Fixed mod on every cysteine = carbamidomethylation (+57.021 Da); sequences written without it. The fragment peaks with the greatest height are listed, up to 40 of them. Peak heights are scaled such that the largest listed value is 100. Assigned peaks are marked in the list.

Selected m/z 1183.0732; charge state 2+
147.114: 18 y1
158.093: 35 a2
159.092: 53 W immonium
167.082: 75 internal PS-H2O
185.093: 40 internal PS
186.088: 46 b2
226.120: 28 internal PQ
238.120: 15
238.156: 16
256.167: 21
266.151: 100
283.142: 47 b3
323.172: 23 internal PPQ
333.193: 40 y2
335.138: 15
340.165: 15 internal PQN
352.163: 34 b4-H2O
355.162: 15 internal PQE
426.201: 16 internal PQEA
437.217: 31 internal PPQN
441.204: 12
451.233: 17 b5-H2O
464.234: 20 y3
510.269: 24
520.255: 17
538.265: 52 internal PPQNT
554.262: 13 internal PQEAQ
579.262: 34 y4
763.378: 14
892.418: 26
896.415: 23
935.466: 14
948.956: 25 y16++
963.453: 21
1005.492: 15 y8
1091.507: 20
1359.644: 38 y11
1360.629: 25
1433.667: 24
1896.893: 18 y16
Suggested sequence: NAPSVPPQNTPQEAQQVDMWK (good, 90%)
Calculated monoisotopic mass: 2364.1168 Da; Matched intensity: 66%; Bond coverage: 9 of 20; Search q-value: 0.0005; Protein: Cleavage stimulation factor subunit 3 (CSTF3, Q12996); Residues: 233-253; Species: Homo sapiens

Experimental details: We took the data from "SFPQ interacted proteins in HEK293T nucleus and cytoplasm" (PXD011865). The sample was sourced from Homo sapiens. Experimental condition: strain: HEK293T; material: cytoplasmic fraction; extract: anti-SFPQ immunoprecipitation. For digestion, trypsin was used. Acquisition: HCD on LTQ Orbitrap Elite.